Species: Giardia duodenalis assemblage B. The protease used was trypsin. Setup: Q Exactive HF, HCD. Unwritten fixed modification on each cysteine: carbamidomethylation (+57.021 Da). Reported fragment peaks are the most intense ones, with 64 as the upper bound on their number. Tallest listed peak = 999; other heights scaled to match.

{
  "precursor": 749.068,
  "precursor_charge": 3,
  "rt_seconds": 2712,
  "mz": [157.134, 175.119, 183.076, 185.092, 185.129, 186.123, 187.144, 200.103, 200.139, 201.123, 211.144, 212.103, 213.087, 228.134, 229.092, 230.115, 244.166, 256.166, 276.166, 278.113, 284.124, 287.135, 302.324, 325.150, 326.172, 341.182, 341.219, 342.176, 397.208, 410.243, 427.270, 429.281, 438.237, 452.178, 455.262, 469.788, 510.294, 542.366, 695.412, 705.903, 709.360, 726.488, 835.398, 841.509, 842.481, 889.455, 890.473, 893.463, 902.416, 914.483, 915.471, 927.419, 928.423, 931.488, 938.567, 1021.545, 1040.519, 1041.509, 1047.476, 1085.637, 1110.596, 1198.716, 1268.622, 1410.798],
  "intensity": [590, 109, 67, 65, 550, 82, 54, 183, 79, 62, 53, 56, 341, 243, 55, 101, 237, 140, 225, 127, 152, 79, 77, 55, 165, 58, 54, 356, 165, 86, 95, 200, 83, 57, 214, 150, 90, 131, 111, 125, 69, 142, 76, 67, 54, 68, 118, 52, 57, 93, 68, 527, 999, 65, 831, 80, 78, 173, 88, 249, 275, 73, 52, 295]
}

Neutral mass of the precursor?
Applying (m/z − 1.00728) × 3 yields 2244.182 Da.

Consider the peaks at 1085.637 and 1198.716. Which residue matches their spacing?
Gap of 113.079 observed, consistent with residue mass 113.084 for leucine or isoleucine (L/I).

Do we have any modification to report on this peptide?
No, none to report.

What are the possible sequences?
  ALAQSSYNPDLFPDALIGKPK - almost certain, 99%

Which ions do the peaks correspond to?
m/z 157.13: a2
m/z 185.13: b2
m/z 244.17: y2
m/z 256.17: b3
m/z 284.12: internal PDA
m/z 287.14: internal AQS
m/z 326.17: internal PDL
m/z 397.21: internal PDAL
m/z 429.28: y4
m/z 452.18: internal SSYN
m/z 469.79: y9^2+
m/z 510.29: internal PDALI
m/z 542.37: y5
m/z 705.90: y13^2+
m/z 726.49: y7
m/z 835.40: b8
m/z 841.51: y8
m/z 931.49: y17^2+
m/z 938.57: y9
m/z 1047.48: b10
m/z 1085.64: y10
m/z 1198.72: y11
m/z 1410.80: y13